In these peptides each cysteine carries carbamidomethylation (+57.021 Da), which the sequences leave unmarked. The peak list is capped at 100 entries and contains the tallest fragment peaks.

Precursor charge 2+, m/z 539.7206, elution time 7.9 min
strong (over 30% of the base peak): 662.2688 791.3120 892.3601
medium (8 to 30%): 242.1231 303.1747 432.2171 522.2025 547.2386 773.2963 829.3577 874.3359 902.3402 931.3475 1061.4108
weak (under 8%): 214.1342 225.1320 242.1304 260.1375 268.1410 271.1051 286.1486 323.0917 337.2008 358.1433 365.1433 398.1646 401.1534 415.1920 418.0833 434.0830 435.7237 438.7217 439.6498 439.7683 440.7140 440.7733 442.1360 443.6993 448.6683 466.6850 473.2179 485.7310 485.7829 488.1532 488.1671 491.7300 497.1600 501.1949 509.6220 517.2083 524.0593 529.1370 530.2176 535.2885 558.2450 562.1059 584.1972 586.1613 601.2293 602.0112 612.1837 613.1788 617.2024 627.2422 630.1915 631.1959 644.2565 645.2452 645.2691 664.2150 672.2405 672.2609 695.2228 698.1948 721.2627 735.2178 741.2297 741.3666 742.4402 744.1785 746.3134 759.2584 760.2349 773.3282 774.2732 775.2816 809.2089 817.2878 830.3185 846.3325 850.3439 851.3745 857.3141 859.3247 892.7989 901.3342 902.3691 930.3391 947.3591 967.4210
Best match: WTEDDEQR - 99%
Modifications: none; Elemental formula: C44H63N13O19; Mass error: -9.0 ppm; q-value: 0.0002; Protein: Glutamyl aminopeptidase (ENPEP, Q32LQ0); Species: Bos taurus; Observed mass: 1077.427 Da; Order not shown by the fragments: Q7-R8
Peaks accounted for:
- a_2, 260.1375
- y_2-NH3, 286.1486
- y_2, 303.1747
- y_3-NH3, 415.1920
- y_3, 432.2171
- y_4-NH3, 530.2176
- y_4, 547.2386
- y_5-H2O, 644.2565
- y_5-NH3, 645.2452
- y_5, 662.2688
- y_6-H2O, 773.2963
- y_6, 791.3120
- y_7, 892.3601

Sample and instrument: The biological material was derived from Bos taurus. The sample: strain: Holstein (donor dams); material: pooled embryos; setting: developed in vivo; time: blastocyst. Peptides were generated by digestion with trypsin. Instrument | timsTOF Pro.